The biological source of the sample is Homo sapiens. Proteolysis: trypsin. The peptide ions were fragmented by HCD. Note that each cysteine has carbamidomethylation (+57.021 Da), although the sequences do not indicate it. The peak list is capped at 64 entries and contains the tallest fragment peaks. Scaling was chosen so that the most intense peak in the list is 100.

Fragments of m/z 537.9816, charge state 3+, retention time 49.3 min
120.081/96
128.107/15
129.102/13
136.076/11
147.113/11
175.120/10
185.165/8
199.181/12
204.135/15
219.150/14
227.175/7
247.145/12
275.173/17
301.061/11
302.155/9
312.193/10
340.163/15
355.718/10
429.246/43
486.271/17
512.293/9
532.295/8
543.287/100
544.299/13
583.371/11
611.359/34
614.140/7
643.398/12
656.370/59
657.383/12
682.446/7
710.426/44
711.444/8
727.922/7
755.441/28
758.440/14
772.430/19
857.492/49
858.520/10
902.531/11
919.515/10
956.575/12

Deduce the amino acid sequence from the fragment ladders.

Precursor at m/z 537.9816 and 3+, hence neutral mass 1610.923 Da.

y ions in order from the C-terminus, measured from water plus a proton (19.018):
y1 147.113: +128.095 = K
y2 204.135: +57.022 = G
y3 275.173: +71.038 = A
y5 429.246: +154.073 = a gap that may be G + P (this step gives no order)
y6 486.271: +57.025 = G
y7 543.287: +57.016 = G
y8 656.370: +113.083 = L/I
y9 755.441: +99.071 = V
Gap from the last y ion to MH+: 856.49 = a gap (residues unknown)

b ions in order from the N-terminus, measured from a proton (1.007):
b ion 302.155: +301.148 = a gap (residues unknown)
b ion 512.293: +210.138 = a gap that may be L/I + P (this step gives no order)
b ion 611.359: +99.066 = V
b ion 710.426: +99.067 = V
b ion 857.492: +147.066 = F
b ion 956.575: +99.083 = V

From these steps alone: (301.148 Da)(210.138 Da)VVFVLGG(154.073 Da)AGK. Read L as L or I.

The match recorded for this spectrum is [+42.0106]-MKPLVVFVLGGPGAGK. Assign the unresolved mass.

- [+42.0106]-MK: calculated 301.146, observed 301.148
- PL: calculated 210.137, observed 210.138
- PG: calculated 154.074, observed 154.073
Its calculated mass is 1610.922 Da, and the precursor gives 1610.923.

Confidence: secure, 99%
Peak assignments:
120.081  imm(F)
129.102  y1-H2O
147.113  y1
204.135  y2
219.150  int VF-CO
247.145  int VF
275.173  y3
302.155  b2
355.718  b6^2
429.246  y5
486.271  y6
512.293  b4
543.287  y7
611.359  b5
656.370  y8
710.426  b6
755.441  y9
857.492  b7
956.575  b8